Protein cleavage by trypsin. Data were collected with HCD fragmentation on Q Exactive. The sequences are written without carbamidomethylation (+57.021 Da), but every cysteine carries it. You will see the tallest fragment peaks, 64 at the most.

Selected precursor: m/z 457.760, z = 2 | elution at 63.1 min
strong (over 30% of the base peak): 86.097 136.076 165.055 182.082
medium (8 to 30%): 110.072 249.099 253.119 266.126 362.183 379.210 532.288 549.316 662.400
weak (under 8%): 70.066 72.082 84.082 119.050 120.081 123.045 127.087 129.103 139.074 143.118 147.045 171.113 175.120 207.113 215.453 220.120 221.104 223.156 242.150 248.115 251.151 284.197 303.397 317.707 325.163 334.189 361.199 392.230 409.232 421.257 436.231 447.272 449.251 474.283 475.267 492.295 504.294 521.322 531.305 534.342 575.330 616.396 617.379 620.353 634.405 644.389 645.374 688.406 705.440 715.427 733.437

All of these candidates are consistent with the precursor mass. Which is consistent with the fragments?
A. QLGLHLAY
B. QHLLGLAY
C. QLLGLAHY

B, sequence QHLLGLAY. Matched b and y ion counts: 6 for A, 8 for B and 3 for C.

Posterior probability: 0.99
Peak annotations: 182.082 y1; 136.076 imm(Y); 86.097 imm(L/I); 253.119 y2; 549.316 b5; 662.400 b6; 532.288 b5-NH3; 249.099 b2-NH3; 379.210 b3; 266.126 b2; 110.072 imm(H); 362.183 b3-NH3; 248.115 b2-H2O; 634.405 a6; 644.389 b6-H2O; 531.305 b5-H2O; 251.151 internal HL; 361.199 b3-H2O; 733.437 b7; 475.267 b4-NH3; 521.322 a5; 492.295 b4; 645.374 b6-NH3; 449.251 prec-NH3++; 705.440 a7; 474.283 b4-H2O; 171.113 internal LG; 143.118 internal LG-CO; 284.197 internal LLG; 715.427 b7-H2O; 242.150 internal GLA; 223.156 internal HL-CO; 421.257 internal HLLG